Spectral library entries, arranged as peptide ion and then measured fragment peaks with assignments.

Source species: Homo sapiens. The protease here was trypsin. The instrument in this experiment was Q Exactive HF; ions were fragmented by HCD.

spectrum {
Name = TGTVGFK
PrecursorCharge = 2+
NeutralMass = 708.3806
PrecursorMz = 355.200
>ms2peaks
101.072:4
102.056:6
107.050:5
110.072:15
112.088:7
113.072:9
115.051:3
115.087:4
116.071:4
120.081:28 imm. F
123.081:3
129.103:48 y1-H2O
130.087:27 y1-NH3
131.082:28 a2
136.076:13
141.066:5 b2-H2O
141.102:4
143.118:8
147.045:2
147.113:49 y1
155.119:7
156.077:3
158.094:5
159.077:37 b2
159.113:4
169.098:3
171.114:2
172.990:5
173.129:32 int(TV-CO)
175.120:32
177.104:5 int(GF-CO)
181.084:5
183.114:4 int(TV-H2O)
183.150:3
186.088:3
197.078:5
199.181:3
201.124:14 int(TV)
202.083:3
205.098:2 int(GF)
212.141:3
213.021:3
214.119:6
221.129:13
226.120:3
239.113:3
240.136:5 int(GTV-H2O)
242.115:8 b3-H2O
242.150:3
244.166:2
246.157:2
252.135:3
258.146:8 int(GTV)
260.126:5 b3
260.197:5
267.000:11
268.979:8
270.143:5
274.188:3
276.170:5 y2-H2O
285.011:100
286.152:3
288.204:9
294.182:26 y2
295.669:16 y6-H2O++
297.157:3
298.133:4
299.690:4
312.181:5
313.187:7
315.167:6 int(GTVG)
315.667:10
322.187:3
324.672:3
329.193:3
337.187:4
339.038:3
346.193:9 parent-H2O++
350.153:3
351.204:60 y3
377.218:4
395.206:10
405.215:6 int(TVGF)
409.210:5
412.252:3
416.232:4
422.241:3
434.242:3
441.220:3
444.227:7
450.273:33 y4
461.272:6
510.232:11
539.321:4
551.321:32 y5
590.332:22 y6-H2O
598.338:7
608.343:57 y6
648.340:3
688.365:10
}
Estimated confidence: 99%

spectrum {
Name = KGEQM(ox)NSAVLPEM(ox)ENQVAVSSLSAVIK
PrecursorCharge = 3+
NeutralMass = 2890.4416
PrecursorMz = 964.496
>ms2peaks
101.072:7 imm. Q
110.072:6
119.389:4
120.082:9
129.103:13 y1-H2O
130.087:6 y1-NH3
136.077:9
147.113:17 y1
175.120:8
199.110:4 int(PE-CO)
200.141:4
226.084:4 int(EN-H2O)
227.105:9 int(PE)
244.093:4 int(EN)
260.198:11 y2
299.670:5
299.705:4
301.190:5
313.189:4
359.268:6 y3
371.235:4
374.139:16 int(PEM(ox))
448.228:6
503.183:14 int(PEM(ox)E)
517.339:10 y5
545.299:5
569.297:10
600.200:4
617.227:13 int(PEM(ox)EN)
630.429:5 y6
634.262:9
658.378:4 y13++
681.294:4
715.404:5
717.458:9 y7
728.250:10
729.275:4
745.283:21 int(PEM(ox)ENQ)
770.868:4
804.489:40 y8
808.373:5
818.351:5
827.334:6
844.361:16 b8-H2O
845.376:7
851.411:5
862.380:14 b8
869.418:4
877.476:8 y17-CH4SO++
877.962:4
880.421:4
892.436:7
893.425:5
897.447:8 b9-CH4SO
898.421:4
900.978:6 y17-NH3++
901.450:10
903.560:24 y9
909.474:23 y17++
910.446:14
910.902:4
915.396:4
918.430:4
922.452:4
932.021:6
932.508:7
943.449:5 b9-H2O
944.440:5
945.470:4
946.458:4
950.926:4 b17-NH3++
951.438:7
955.503:8
956.456:4
957.444:4
958.476:7 parent-H2O+++
959.467:10
961.445:44 b9
974.593:72 y10
993.491:9
1010.529:26 b10-CH4SO
1011.551:12
1032.500:4
1046.544:9 a10
1047.479:5
1056.516:5 b10-H2O
1057.519:9 b10-NH3
1064.500:4
1073.664:31 y11
1074.517:100 b10
1128.559:4
1129.567:5
1168.545:4
1201.728:8 y12
1300.647:5 b12
1301.625:4
1315.750:7 y13
1395.725:4
1396.739:4
1444.820:6 y14
}
Estimated confidence: 99%

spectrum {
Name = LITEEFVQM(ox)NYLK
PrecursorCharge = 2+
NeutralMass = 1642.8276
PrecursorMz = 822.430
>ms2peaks
101.072:20 imm. Q
102.056:24 imm. E
110.072:35
120.081:76 imm. F
129.103:34 y1-H2O
130.066:86
130.087:17 y1-NH3
133.061:24
136.076:80 imm. Y
147.113:35 y1
157.134:27
159.092:28
169.134:17
170.061:32
175.120:61
185.092:26
185.129:39
185.166:15
197.129:18
199.181:85 a2
200.140:14
201.088:11
201.124:14
203.103:15
213.088:40
215.139:25
227.176:43 b2
228.136:29
230.077:27
231.099:31
233.166:15
243.134:21
244.094:20
258.109:15
259.093:13
260.198:14 y2
288.204:100
294.147:18
298.142:36
299.680:12
310.214:12 b3-H2O
312.156:35
314.174:35
316.152:25
325.188:16
347.169:16
354.167:13
360.142:26 int(TEE)
372.180:13
403.232:12
406.161:12 int(EEF)
409.172:13
426.201:11
440.216:31
502.299:18
537.303:13 y4
555.285:12
569.257:26
617.325:15
640.295:24
675.329:24
684.338:17 y5
702.363:23
703.845:42
737.334:14
746.374:21
748.396:13 y6-CH4SO
758.368:13
760.861:18
761.358:32
795.377:11 y6-NH3
798.382:11
812.398:27 y6
815.438:21
817.408:55
847.465:16 y7-CH4SO
848.444:11
911.465:29 y7
952.494:16
994.531:12 y8-CH4SO
1002.470:12
1003.485:55
1022.473:15
1023.531:31
1058.542:24 y8
1059.516:12
1074.523:45
1086.464:14
1109.556:13
1130.569:10
1187.577:19 y9
1203.570:42 b10-H2O
1214.523:13
1252.602:15
1314.595:12
1316.602:11 y10
1331.639:33
1332.618:21
1353.661:19 y11-CH4SO
1417.664:19 y11
}
Estimated confidence: 99%

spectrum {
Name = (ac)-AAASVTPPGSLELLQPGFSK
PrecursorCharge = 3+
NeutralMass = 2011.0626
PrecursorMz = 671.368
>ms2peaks
101.072:19 imm. Q
102.056:19 imm. E
107.343:5
110.072:26
116.295:5
120.082:100 imm. F
129.103:26 y1-H2O
130.050:7
130.066:13
130.087:13 y1-NH3
133.061:5
136.076:47
141.175:5
143.118:10
147.114:31 y1
155.083:16 int(PG)
156.198:6
157.134:9
159.092:21
159.113:6 int(SV-CO)
166.057:6
171.114:25 int(TP-CO)
173.130:17 int(VT-CO)
175.120:24
185.093:78 b2
185.128:6
185.165:10
186.091:5
187.108:6 int(SV)
187.146:10
199.108:13 int(TP)
199.182:18 int(LL-CO)
200.140:7
201.124:25 int(VT)
212.104:15 int(AAS-H2O)
214.120:8
215.140:13 int(LE-CO)
227.176:16 int(LL)
228.136:16 a3
229.119:12
230.116:7 int(AAS)
234.146:13 y2
240.135:7
242.151:9 int(LQ)
243.133:10 int(LE)
244.167:15
256.131:42 b3
282.146:6
299.670:8
299.700:9
325.152:60 b4-H2O
343.162:20 b4
353.218:5
424.220:23 b5-H2O
434.240:7
442.228:8 b5
495.023:6
517.275:9 y5-H2O
535.290:98 y5
543.275:10 b6
544.286:6
569.333:7
579.334:14
581.294:20 int(PPGSLE)
582.307:9
618.294:8
628.315:6
645.342:7 y6-H2O
646.318:23 y6-NH3
651.010:7
663.346:10 y6
669.320:8
694.381:8
733.387:6
735.407:87 y14++
749.428:15
776.428:19 y7
809.371:12
838.463:11
847.506:8
850.457:8
869.439:7
878.484:18
889.519:12 y8
917.490:6
935.518:17
984.459:14
1018.546:8 y9
1029.524:7
1093.575:9
1097.551:13
1372.721:15 y13
1373.758:12
1469.780:10 y14
}
Estimated confidence: 99%